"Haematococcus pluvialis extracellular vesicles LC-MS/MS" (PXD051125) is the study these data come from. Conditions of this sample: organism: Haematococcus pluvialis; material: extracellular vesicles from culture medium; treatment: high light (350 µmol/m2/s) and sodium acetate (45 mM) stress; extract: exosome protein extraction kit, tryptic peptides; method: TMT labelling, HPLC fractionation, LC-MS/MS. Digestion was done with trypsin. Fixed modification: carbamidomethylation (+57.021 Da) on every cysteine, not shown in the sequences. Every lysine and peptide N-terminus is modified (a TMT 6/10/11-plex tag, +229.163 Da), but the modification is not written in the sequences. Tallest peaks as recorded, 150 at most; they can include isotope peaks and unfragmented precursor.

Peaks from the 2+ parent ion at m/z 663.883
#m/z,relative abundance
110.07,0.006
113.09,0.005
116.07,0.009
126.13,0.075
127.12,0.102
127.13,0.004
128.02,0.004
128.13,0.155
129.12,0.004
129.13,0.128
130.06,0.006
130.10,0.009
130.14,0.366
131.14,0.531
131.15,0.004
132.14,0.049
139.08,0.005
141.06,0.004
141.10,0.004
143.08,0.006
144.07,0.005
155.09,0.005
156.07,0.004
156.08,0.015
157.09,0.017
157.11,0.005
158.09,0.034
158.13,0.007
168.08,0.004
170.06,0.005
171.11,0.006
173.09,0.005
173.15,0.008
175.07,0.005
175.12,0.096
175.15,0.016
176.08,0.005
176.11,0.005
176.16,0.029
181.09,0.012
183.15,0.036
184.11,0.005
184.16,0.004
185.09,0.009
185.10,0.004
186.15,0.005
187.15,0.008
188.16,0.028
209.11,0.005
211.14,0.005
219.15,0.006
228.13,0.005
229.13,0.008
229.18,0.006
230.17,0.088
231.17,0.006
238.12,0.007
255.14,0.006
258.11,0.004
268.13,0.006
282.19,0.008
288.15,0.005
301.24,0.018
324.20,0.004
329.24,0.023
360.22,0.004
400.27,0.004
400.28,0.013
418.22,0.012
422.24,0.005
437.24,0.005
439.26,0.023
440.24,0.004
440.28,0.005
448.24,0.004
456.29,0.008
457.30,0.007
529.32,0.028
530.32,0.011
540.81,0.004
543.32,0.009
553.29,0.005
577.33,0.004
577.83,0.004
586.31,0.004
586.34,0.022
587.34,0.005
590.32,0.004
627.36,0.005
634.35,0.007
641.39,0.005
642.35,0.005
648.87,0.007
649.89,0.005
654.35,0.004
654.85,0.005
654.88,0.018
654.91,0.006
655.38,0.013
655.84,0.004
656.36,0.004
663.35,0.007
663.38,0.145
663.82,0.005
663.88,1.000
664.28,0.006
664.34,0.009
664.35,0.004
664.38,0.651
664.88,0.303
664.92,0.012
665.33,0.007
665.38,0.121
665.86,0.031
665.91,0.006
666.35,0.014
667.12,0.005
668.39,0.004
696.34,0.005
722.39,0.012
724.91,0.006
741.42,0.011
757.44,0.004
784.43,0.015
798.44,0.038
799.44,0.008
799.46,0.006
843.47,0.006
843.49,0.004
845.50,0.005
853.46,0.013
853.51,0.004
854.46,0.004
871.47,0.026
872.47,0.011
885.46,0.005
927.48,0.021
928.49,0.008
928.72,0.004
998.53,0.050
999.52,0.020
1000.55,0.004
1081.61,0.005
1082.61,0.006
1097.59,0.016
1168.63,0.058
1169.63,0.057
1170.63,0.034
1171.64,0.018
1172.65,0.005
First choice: VAEGPTSPLAR (0.99)
Modifications: only the fixed ones | Termini: one end was not made by the enzyme
Peak assignments: 126.13 (reporter) | 127.12 (reporter) | 127.13 (reporter) | 128.13 (reporter) | 129.13 (reporter) | 130.14 (reporter) | 131.14 (reporter) | 131.15 (reporter) | 132.14 (reporter iso1) | 157.11 (y1-18) | 158.09 (y1-17) | 175.12 (y1) | 229.13 (y2-17) | 230.17 (whole tag) | 258.11 (internal-AEG) | 301.24 (a1) | 329.24 (b1) | 400.28 (b2) | 439.26 (y4-17) | 456.29 (y4) | 529.32 (b3) | 530.32 (b3 iso1) | 543.32 (y5) | 586.34 (b4) | 587.34 (b4 iso1) | 654.88 (p-18^2+) | 655.38 (p-18^2+ iso1) | 663.88 (p^2+) | 741.42 (y7) | 784.43 (b6) | 798.44 (y8) | 799.44 (y8 iso1) | 843.47 (a7) | 853.46 (b7-18) | 854.46 (b7-18 iso1) | 871.47 (b7) | 872.47 (b7 iso1) | 927.48 (y9) | 928.49 (y9 iso1) | 998.53 (y10) | 999.52 (y10 iso1) | 1081.61 (b9)